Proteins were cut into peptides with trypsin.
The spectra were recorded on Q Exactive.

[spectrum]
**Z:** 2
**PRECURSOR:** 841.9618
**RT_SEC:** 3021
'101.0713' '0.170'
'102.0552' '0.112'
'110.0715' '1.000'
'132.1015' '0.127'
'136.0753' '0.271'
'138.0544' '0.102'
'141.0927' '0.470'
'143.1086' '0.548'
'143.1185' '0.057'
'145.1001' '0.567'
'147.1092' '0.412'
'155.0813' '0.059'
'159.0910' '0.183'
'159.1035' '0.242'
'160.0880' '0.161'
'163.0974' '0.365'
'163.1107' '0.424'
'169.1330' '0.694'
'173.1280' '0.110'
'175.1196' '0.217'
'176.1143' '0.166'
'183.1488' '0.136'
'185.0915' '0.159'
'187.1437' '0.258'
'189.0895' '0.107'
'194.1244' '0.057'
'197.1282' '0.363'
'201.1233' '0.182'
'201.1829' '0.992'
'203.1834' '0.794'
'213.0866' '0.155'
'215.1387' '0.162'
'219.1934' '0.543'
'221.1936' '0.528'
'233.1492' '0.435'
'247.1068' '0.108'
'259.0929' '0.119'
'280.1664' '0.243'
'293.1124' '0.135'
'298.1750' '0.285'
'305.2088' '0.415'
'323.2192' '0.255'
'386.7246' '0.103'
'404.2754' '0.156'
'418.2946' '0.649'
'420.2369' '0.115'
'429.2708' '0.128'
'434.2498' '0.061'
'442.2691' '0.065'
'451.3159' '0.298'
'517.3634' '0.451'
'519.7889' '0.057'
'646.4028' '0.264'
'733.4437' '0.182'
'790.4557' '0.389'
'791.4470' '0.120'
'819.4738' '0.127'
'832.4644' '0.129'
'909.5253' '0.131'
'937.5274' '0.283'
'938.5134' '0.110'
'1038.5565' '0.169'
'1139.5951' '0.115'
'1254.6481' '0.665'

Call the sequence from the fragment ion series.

Neutral precursor mass: 1681.909 Da, from m/z 841.9618 at charge 2+.

Reading from the C-terminal end, the y series starts at water plus a proton (19.018):
y1 132.1015: +113.0837 = L/I
y2 233.1492: +101.0477 = T
y4 429.2708: +196.1216 = possibly P + V
Remainder from the last y ion to MH+: 1253.65 = an unassigned stretch

b-ion series, N-terminus onward, starting at 1.007 (a proton):
b1 418.2946: +417.2873 = L/I with the terminal +304.21
b2 517.3634: +99.0688 = V
b3 646.4028: +129.0394 = E
b4 733.4437: +87.0409 = S
b5 790.4557: +57.0120 = G
b6 937.5274: +147.0717 = F
b? 1254.6481: +317.1207 = possibly M + W

Sequence with mass gaps: (itraq8)-LVESGF[317.1207][196.1216]TL. L = Leu or Ile.

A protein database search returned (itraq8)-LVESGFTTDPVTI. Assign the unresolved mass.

317.1207: TTD, 317.122 by calculation
196.1216: PV, 196.121 by calculation
Total: 1681.908 Da calculated, 1681.909 Da from the precursor.

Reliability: very strong, 99%
Peak assignments:
  102.0552 immonium E
  132.1015 y1
  215.1387 y2-H2O
  233.1492 y2
  280.1664 int PVT-H2O
  298.1750 int PVT
  418.2946 b1
  429.2708 y4
  517.3634 b2
  646.4028 b3
  733.4437 b4
  790.4557 b5
  937.5274 b6
  1254.6481 b9